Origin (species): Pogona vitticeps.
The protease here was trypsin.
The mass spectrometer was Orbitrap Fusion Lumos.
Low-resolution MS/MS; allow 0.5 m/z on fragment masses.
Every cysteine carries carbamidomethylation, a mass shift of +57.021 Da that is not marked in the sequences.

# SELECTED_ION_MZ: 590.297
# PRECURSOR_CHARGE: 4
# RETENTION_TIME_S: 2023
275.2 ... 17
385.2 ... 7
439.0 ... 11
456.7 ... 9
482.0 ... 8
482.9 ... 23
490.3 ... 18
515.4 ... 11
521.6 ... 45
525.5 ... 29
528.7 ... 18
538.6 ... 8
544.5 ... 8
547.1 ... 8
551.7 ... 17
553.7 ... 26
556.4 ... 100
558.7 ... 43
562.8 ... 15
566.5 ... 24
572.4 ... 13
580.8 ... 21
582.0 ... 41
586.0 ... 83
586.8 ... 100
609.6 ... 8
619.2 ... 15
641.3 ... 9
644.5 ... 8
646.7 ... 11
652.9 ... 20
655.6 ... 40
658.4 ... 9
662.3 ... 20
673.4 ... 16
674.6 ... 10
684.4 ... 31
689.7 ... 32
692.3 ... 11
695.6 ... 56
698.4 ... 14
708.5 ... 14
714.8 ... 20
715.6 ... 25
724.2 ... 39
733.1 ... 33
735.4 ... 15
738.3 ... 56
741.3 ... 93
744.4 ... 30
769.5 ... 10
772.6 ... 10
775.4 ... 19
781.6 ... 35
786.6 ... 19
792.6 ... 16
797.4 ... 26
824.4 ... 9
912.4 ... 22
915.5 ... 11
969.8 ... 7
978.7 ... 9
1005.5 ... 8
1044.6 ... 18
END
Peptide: HHEEEIHHHKEEIERLQK
P(correct): 99%
Formula: C101H156N34O32 | Explained intensity: 46% | From protein: ATPase inhibitor, mitochondrial (ATP5IF1, A0A6J0V3U2) | Protein's organism: Pogona vitticeps | Precursor neutral mass: 2357.159 Da | Residues whose order the peaks leave open: H2-E4, R15-Q17
Peak assignments: [(544.5, "y(4)"), (673.4, "y(5)"), (786.6, "y(6)"), (915.5, "y(7)"), (1044.6, "y(8)"), (586.8, "y(9)^2"), (655.6, "y(10)^2"), (724.2, "y(11)^2"), (792.6, "y(12)^2"), (566.5, "y(13)^3"), (609.6, "y(14)^3"), (741.3, "y(17)^3"), (662.3, "b(5)"), (775.4, "b(6)"), (912.4, "b(7)"), (456.7, "b(7)^2"), (525.5, "b(8)^2"), (482.0, "b(11)^3"), (738.3, "b(17)^3"), (769.5, "y(6)-17"), (275.2, "y(2) or b(2)"), (695.6, "y(16)^3 or b(16)^3"), (586.0, "prec-18^4")]